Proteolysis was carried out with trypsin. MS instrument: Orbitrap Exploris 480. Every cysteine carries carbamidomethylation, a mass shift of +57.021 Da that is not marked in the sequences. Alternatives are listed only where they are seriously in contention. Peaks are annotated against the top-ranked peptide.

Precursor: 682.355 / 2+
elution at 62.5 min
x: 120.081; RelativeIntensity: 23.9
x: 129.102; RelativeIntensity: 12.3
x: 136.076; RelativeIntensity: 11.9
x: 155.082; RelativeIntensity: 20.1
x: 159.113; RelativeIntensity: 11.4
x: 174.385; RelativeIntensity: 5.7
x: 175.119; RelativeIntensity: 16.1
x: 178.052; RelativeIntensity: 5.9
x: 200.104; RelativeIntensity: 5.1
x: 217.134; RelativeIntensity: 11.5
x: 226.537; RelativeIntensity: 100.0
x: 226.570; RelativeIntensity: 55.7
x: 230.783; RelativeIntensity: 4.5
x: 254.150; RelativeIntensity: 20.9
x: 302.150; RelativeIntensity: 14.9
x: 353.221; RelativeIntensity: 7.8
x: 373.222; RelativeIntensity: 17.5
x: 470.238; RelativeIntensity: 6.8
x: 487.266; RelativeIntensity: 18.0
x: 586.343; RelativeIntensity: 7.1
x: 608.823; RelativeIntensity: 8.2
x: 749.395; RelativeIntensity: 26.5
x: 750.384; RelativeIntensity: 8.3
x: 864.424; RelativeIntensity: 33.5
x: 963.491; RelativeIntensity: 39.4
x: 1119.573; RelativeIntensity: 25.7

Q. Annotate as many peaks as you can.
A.
175.119: y1 +R
487.266: y5
749.395: y7 +YV
864.424: y8 +D
963.491: y9 +V
1119.573: y11 +GV
608.823: y12++ +P
302.150: b3 +FPG
470.238: y5-NH3
217.134: a2
155.082: internal-PG
254.150: internal-PGV
353.221: internal-PGVV
120.081: immonium F
136.076: immonium Y

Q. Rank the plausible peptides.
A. FPGVVDYVPAGSR
Reliability: 0.99

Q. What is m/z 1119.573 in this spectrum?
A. The m/z 1119.573 peak is y11, meaning the last 11 residues (GVVDYVPAGSR), charge 1+.

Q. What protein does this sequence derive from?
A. Transcription factor (FOMPIDRAFT_1038218, S8DUM3, Fomitopsis schrenkii), residues 513 to 525.

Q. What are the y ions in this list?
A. y1, y5, y7, y8, y9, y11 and y12.

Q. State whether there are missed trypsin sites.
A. Missed cleavages: none.